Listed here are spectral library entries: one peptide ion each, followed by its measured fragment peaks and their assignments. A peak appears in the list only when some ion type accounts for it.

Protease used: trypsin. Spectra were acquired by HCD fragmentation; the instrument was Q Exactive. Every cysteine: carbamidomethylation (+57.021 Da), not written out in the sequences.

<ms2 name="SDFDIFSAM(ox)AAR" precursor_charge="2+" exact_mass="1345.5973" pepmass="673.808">
<peak_mz>120.081 158.092 175.071 175.118 201.123 203.066 217.096 229.115 233.164 235.107 246.155 261.159 263.102 317.192 322.140 330.180 332.124 348.192 350.133 376.187 378.128 400.229 447.149 464.227 465.160 471.268 535.264 550.246 558.298 578.242 622.296 705.366 769.364 818.452 882.449 933.478 997.477 1080.544</peak_mz>
<RelativeIntensity>925 21 172 160 80 420 28 46 34 127 31 37 339 62 24 21 55 21 154 57 105 39 99 52 444 99 104 55 399 43 382 999 677 233 130 226 112 47</RelativeIntensity>
<ann>"immonium F" "y1-NH3" "a2" "y1" "int(DI-CO)" "b2" "int(FS-H2O)" "int(DI)" "int(IF-CO)" "int(FS)" "y2" "int(IF)" "int(DF)" "y3" "a3" "int(IFS-H2O)" "b3-H2O" "int(IFS)" "b3" "int(FDI)" "int(DFD)" "y4-CH4SO" "b4-H2O" "y4" "b4" "y5-CH4SO" "y5" "a5" "y6-CH4SO" "b5" "y6" "y7-CH4SO" "y7" "y8-CH4SO" "y8" "y9-CH4SO" "y9" "y10-CH4SO"</ann>
</ms2>
How sure: 99%

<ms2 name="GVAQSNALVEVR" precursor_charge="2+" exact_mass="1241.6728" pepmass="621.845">
<peak_mz>112.088 129.102 157.097 158.092 175.119 200.103 200.138 216.097 228.134 274.186 338.180 403.228 499.275 502.295 615.379 686.418 870.471 887.492 998.521 1015.549 1086.582</peak_mz>
<RelativeIntensity>75 662 428 210 718 314 385 87 657 279 139 261 110 227 277 226 79 999 109 179 213</RelativeIntensity>
<ann>"immonium R-NH3" "a2" "b2" "y1-NH3" "y1" "int(AQ)" "a3" "int(QS)" "b3" "y2" "b4-H2O" "y3" "y9-H2O^2+" "y4" "y5" "y6" "y8-NH3" "y8" "y9-NH3" "y9" "y10"</ann>
</ms2>
How sure: 99%